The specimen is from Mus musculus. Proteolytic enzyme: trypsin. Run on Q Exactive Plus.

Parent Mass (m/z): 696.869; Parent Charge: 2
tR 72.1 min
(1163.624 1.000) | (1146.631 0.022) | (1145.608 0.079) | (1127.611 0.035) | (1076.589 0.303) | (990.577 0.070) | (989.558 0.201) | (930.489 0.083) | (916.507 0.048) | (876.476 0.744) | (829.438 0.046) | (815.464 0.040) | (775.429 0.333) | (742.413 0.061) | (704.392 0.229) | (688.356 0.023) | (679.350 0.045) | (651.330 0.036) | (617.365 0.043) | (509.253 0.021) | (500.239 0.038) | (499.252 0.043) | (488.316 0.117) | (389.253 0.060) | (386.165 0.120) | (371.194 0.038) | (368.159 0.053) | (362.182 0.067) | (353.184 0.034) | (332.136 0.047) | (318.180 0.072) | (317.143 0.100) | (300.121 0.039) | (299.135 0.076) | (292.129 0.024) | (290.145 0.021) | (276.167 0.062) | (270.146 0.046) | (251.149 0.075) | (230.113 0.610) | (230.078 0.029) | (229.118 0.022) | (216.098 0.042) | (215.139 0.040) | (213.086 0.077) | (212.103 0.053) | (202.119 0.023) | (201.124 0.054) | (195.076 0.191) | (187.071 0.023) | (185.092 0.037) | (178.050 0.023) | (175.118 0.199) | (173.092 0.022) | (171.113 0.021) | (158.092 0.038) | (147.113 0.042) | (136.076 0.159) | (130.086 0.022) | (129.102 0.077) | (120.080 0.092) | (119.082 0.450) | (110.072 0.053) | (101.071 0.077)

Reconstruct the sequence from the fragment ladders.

The uncharged mass of the precursor at m/z 696.869 (2+) is 1391.723 Da.

Series: y; read from: C-terminus; start: water plus a proton (19.018):
y1 175.118: +156.100 = R
y2 276.167: +101.049 = T
y3 389.253: +113.086 = L/I
y4 488.316: +99.063 = V
y5 617.365: +129.049 = E
y6 704.392: +87.027 = S
y7 775.429: +71.037 = A
y8 876.476: +101.047 = T
y9 989.558: +113.082 = L/I
y10 1076.589: +87.031 = S
y11 1163.624: +87.035 = S
Intact peptide (MH+) less the final y ion: 229.11 = possibly Q + T

The b series is read from the N-terminus and starts from a proton (1.007):
b2 230.113: +229.106 = possibly Q + T
b3 317.143: +87.030 = S

What the steps support is [gap 229.106]SSLTASEVLTR; they leave the rest open. L stands for leucine or isoleucine, which have the same mass.

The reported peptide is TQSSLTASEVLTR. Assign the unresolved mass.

229.106: TQ, 229.106 by calculation
Whole peptide: calculated 1391.726 Da, measured 1391.723.

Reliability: firm
Peaks accounted for: 101.07 -> imm(Q), 158.09 -> y_1-NH3, 173.09 -> internal TA, 175.12 -> y_1, 201.12 -> internal SL, 202.12 -> a_2, 212.10 -> b_2-H2O, 213.09 -> b_2-NH3, 215.14 -> internal LT, 216.10 -> internal QS, 229.12 -> internal EV, 230.11 -> b_2, 276.17 -> y_2, 299.14 -> b_3-H2O, 300.12 -> b_3-NH3, 317.14 -> b_3, 386.17 -> b_4-H2O, 389.25 -> y_3, 488.32 -> y_4, 499.25 -> b_5-H2O, 500.24 -> b_5-NH3, 617.37 -> y_5, 688.36 -> parent-NH3++, 704.39 -> y_6, 775.43 -> y_7, 876.48 -> y_8, 989.56 -> y_9, 1076.59 -> y_10, 1145.61 -> y_11-H2O, 1163.62 -> y_11